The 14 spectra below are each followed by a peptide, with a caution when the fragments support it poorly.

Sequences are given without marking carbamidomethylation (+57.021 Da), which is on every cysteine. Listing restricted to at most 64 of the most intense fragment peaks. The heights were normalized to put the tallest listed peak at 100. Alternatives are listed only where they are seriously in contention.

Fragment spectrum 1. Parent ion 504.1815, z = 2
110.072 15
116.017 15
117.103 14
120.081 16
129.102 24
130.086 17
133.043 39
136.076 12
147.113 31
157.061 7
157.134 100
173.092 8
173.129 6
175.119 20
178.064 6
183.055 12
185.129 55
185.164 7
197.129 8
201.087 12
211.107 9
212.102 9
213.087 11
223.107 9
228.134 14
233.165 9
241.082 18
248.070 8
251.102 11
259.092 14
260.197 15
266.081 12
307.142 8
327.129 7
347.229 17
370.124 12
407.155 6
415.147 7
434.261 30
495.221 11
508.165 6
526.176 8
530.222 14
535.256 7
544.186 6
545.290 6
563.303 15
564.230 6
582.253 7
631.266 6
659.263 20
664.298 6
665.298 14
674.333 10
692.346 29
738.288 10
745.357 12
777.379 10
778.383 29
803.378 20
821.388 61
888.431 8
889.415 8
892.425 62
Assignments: y(2)+ +CS 266.081 | b(2)+ +DP 213.087 | b(3)+ +N 327.129 | b(5)+ +PA 495.221 | b(6)+ +S 582.253 | y(2)-H2O+ 248.070 | b(4)-NH3+ 407.155 | C(cam) immonium 133.043
Top candidate: DPNPASCCS 0.75 / anything else 0.25

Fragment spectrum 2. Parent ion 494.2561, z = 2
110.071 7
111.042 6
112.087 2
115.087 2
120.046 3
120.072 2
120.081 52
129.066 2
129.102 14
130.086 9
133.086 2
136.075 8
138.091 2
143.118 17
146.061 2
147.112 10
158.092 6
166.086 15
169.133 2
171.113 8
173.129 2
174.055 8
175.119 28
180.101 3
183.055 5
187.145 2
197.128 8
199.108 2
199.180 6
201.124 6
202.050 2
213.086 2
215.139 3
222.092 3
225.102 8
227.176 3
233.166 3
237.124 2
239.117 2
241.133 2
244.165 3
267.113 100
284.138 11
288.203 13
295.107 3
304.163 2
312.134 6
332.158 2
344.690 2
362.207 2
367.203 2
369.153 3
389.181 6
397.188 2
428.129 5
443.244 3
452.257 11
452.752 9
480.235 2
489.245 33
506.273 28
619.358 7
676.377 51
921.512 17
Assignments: none made
Top candidate: unidentified

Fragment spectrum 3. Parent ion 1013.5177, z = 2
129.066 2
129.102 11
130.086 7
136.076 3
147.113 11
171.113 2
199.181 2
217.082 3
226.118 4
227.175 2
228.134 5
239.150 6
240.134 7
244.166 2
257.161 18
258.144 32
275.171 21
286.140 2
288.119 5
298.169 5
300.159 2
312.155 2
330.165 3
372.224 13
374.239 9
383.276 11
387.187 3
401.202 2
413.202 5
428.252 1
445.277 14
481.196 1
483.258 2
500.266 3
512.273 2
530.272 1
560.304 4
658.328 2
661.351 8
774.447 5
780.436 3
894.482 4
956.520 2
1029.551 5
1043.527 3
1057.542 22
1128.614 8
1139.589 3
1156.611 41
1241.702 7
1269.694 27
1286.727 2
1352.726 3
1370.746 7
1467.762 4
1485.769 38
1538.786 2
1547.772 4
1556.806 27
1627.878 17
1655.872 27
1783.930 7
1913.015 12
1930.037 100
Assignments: none made
Top candidate: unidentified

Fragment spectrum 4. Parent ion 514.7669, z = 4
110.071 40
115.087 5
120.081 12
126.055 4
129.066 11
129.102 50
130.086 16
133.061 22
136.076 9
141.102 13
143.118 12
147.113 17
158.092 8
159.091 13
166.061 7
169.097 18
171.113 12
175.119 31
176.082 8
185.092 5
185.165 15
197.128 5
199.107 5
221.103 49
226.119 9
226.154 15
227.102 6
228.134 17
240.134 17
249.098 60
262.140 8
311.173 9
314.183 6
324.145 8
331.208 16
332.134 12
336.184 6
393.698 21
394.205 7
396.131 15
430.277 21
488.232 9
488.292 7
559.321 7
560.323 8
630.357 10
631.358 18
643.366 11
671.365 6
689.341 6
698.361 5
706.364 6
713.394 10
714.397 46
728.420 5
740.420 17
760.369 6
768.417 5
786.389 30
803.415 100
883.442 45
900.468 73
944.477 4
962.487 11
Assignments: none made
Top candidate: no peptide assigned

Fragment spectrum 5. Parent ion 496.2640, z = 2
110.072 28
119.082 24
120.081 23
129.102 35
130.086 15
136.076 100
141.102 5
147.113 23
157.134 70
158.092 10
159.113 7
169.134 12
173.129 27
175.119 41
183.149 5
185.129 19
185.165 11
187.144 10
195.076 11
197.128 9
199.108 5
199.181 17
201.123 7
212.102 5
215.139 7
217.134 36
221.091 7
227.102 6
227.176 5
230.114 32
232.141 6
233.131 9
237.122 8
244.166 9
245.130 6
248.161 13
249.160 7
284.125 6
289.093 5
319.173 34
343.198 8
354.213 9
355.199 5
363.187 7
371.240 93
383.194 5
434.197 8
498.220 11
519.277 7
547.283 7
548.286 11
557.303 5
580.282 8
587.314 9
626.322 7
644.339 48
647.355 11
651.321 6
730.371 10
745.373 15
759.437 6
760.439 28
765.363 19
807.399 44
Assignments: y(1)+ +R 175.119 | y(3)+ +PV 371.240 | y(5)+ +TD 587.314 | y(6)+ +G 644.339 | y(7)+ +Y 807.399 | b(2)+ +AL 185.129 | y(1)-NH3+ 158.092 | y(3)-NH3+ 354.213 | y(6)-H2O+ 626.322 | a(2)+ 157.134 | PV-CO internal 169.134 | PV internal 197.128 | YG internal 221.091 | Y immonium 136.076
Top candidate: ALYGTDPVR 0.85 / anything else 0.15
Backbone bonds with an ion: 5 of 8
Residues whose order the peaks leave open: A1-L2, T5-D6, P7-V8

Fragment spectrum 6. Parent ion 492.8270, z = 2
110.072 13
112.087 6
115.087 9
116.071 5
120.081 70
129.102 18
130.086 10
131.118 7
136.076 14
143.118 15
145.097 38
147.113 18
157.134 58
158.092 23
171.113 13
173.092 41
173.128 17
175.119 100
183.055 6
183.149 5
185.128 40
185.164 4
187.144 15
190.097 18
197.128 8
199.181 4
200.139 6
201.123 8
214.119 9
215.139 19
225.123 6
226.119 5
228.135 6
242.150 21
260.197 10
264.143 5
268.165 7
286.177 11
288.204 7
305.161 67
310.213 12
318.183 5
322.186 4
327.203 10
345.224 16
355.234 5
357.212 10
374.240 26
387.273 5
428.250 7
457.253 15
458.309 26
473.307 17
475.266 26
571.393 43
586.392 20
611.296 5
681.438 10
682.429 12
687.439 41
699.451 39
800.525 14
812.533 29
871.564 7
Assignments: none made
Top candidate: no peptide assigned

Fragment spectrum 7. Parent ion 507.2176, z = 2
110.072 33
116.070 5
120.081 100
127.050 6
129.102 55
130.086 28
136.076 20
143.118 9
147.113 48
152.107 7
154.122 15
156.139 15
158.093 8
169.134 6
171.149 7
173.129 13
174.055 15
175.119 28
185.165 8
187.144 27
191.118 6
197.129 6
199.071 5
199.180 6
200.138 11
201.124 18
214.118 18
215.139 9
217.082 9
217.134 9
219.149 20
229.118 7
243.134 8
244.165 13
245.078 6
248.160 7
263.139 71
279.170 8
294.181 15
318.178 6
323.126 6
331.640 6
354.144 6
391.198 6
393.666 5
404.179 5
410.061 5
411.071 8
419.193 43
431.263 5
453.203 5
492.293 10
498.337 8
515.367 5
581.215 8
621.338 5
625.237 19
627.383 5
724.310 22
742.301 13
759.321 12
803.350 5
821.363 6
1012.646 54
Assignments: none made
Top candidate: unidentified

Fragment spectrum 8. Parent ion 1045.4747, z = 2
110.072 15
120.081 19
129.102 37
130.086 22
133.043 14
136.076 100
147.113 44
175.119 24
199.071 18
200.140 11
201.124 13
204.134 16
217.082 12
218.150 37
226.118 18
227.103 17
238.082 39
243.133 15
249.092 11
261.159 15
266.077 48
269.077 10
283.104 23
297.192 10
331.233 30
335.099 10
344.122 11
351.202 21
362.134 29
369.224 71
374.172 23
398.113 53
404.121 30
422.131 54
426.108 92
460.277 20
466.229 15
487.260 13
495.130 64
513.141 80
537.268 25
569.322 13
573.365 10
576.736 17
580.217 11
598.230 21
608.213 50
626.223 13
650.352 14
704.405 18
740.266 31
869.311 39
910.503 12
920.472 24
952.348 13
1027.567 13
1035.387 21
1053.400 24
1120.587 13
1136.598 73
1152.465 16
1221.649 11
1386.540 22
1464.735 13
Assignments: none made
Top candidate: no reliable match

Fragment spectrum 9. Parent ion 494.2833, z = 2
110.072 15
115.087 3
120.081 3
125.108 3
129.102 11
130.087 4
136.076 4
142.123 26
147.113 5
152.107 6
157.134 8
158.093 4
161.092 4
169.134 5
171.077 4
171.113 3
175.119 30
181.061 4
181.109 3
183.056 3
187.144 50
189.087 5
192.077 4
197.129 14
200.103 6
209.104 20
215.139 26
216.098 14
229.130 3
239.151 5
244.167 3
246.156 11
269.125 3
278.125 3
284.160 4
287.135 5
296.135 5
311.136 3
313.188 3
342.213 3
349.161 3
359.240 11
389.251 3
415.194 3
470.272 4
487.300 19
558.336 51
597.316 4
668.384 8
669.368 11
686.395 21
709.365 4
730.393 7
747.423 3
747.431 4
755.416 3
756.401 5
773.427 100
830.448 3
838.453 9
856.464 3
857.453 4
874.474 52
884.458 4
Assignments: y(1)+ +R 175.119 | y(2)+ +A 246.156 | y(3)+ +L 359.240 | y(4)+ +Q 487.300 | y(5)+ +A 558.336 | y(6)+ +Q 686.395 | y(7)+ +S 773.427 | y(8)+ +T 874.474 | b(2)+ +IT 215.139 | y(1)-NH3+ 158.093 | y(2)-NH3+ 229.130 | y(3)-NH3+ 342.213 | y(4)-NH3+ 470.272 | y(6)-NH3+ 669.368 | y(7)-H2O+ 755.416 | y(7)-NH3+ 756.401 | y(8)-H2O+ 856.464 | y(8)-NH3+ 857.453 | b(2)-H2O+ 197.129 | b(3)-H2O+ 284.160 | a(2)+ 187.144 | TS-CO internal 161.092 | TS-H2O internal 171.077 | TS internal 189.087 | QA internal 200.103 | SQ internal 216.098 | SQA-H2O internal 269.125 | SQA internal 287.135 | AQL internal 313.188 | SQAQ internal 415.194
Top candidate: ITSQAQLAR 0.99
Backbone bonds with an ion: 8 of 8
Residues whose order the peaks leave open: none

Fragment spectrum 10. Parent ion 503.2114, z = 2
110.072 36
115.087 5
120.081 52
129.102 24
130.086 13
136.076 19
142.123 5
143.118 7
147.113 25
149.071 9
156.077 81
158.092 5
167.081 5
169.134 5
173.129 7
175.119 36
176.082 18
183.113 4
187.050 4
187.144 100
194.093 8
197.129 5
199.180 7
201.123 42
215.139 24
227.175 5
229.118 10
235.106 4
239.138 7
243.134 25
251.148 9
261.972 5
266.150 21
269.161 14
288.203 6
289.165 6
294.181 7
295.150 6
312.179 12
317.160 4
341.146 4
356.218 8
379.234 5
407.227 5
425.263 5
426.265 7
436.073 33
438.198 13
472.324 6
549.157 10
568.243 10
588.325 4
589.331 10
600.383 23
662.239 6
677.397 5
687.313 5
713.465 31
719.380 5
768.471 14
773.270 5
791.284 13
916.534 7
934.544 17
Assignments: none made
Top candidate: none found

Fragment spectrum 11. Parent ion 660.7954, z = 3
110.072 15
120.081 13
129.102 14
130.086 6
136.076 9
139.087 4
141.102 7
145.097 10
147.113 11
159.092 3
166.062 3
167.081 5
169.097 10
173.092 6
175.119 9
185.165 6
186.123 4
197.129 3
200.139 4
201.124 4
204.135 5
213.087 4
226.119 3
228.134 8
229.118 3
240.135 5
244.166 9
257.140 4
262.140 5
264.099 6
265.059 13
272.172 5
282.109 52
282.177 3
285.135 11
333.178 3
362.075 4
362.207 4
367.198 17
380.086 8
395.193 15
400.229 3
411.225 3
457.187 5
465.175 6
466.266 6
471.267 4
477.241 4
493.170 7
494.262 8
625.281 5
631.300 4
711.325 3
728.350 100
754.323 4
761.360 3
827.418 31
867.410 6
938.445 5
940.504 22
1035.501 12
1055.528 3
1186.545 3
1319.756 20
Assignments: none made
Top candidate: no reliable match

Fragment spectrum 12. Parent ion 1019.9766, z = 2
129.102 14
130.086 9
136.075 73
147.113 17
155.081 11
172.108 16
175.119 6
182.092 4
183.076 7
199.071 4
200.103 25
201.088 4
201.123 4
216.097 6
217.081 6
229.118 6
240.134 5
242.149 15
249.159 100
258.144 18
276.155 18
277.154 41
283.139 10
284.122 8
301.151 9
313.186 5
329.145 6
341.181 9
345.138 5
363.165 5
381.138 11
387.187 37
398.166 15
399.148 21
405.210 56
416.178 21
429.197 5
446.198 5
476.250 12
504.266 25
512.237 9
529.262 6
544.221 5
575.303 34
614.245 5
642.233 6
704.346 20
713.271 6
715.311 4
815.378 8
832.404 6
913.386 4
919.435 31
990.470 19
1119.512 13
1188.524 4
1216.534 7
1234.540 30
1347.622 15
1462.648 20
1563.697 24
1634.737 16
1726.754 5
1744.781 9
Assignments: none made
Top candidate: no reliable match

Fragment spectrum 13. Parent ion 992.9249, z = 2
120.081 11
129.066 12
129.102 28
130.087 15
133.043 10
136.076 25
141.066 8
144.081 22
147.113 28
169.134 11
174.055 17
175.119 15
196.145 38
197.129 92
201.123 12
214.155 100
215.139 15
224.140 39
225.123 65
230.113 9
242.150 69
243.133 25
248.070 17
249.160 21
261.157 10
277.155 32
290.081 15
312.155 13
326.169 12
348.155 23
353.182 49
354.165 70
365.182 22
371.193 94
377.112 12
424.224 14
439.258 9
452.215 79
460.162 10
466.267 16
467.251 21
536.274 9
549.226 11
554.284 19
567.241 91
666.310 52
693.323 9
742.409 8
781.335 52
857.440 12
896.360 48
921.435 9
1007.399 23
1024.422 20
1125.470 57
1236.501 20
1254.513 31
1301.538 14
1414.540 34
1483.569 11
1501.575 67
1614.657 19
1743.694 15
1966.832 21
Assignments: none made
Top candidate: no peptide assigned

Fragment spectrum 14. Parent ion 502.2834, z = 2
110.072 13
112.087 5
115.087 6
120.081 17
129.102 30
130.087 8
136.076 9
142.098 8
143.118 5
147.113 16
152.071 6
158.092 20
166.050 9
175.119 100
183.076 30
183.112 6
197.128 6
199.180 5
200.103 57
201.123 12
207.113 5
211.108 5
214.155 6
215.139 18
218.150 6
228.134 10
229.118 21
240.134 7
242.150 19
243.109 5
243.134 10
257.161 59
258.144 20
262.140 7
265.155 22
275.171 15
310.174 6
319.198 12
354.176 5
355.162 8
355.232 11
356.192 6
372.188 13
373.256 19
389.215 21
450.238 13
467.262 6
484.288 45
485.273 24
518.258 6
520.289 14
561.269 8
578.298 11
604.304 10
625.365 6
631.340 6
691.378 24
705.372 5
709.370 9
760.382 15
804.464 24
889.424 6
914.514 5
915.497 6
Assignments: y(1)+ +K 147.113 | y(2)+ +A 218.150 | y(3)+ +T 319.198 | y(4)+ +M 450.238 | y(5)+ +Q 578.298 | y(6)+ +L 691.378 | y(7)+ +I 804.464 | b(2)+ +AQ 200.103 | y(1)-H2O+ 129.102 | y(1)-NH3+ 130.087 | y(2)-NH3+ 201.123 | y(5)-NH3+ 561.269 | y(8)-H2O+ 914.514 | y(8)-NH3+ 915.497 | b(2)-NH3+ 183.076 | QIL internal 355.232
Top candidate: AQILQMTAK 0.99
Backbone bonds with an ion: 7 of 8
Residues whose order the peaks leave open: A1-Q2

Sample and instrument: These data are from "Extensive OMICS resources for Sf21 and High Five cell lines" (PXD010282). Species listed for the study: Spodoptera frugiperda and Trichoplusia ni. Proteolysis was carried out with trypsin. The software merged each recognised isotope cluster into one peak at charge 1.